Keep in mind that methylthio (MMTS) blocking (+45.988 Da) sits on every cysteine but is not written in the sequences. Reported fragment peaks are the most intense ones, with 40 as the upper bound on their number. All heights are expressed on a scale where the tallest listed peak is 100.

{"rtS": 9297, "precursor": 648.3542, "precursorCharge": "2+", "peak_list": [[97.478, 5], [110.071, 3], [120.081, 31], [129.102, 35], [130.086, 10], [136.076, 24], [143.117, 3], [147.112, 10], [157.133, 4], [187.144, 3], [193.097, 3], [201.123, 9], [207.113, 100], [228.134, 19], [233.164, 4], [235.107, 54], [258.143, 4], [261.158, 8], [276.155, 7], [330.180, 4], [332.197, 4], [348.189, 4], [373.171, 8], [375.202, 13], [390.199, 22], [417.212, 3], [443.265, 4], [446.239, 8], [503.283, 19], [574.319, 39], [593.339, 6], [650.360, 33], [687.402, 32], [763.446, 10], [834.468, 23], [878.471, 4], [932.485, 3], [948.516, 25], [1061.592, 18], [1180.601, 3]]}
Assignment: SFLNFLALNEK
Certainty: confident
Alternative assignments: -
Elemental formula: C61H94N14O17
Error: +1.3 ppm
Explained intensity: 80%
Bonds covered: 9 of 10
Protein's organism: Saccharomyces cerevisiae
Precursor neutral mass: 1294.694 Da
Residues whose order the peaks leave open: S1-F2
Explained peaks: 120.081 [immonium F], 129.102 [y1-18], 130.086 [y1-17], 147.112 [y1], 207.113 [a2], 228.134 [internal LN], 233.164 [internal FL-28], 235.107 [b2], 258.143 [y2-18], 261.158 [internal FL], 276.155 [y2], 330.180 [b3-18], 332.197 [internal FLA], 348.189 [b3], 373.171 [y3-17], 375.202 [internal FLN], 390.199 [y3], 446.239 [internal NFLA], 503.283 [y4], 574.319 [y5], 687.402 [y6], 834.468 [y7], 948.516 [y8], 1061.592 [y9]

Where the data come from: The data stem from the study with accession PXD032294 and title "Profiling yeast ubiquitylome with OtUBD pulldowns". Material from Saccharomyces cerevisiae was analysed. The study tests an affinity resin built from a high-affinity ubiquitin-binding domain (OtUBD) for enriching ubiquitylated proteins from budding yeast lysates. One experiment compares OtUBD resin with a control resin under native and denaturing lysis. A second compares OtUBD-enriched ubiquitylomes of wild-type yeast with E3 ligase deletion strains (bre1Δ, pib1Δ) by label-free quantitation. enzyme=trypsin. Source instrument: Q Exactive.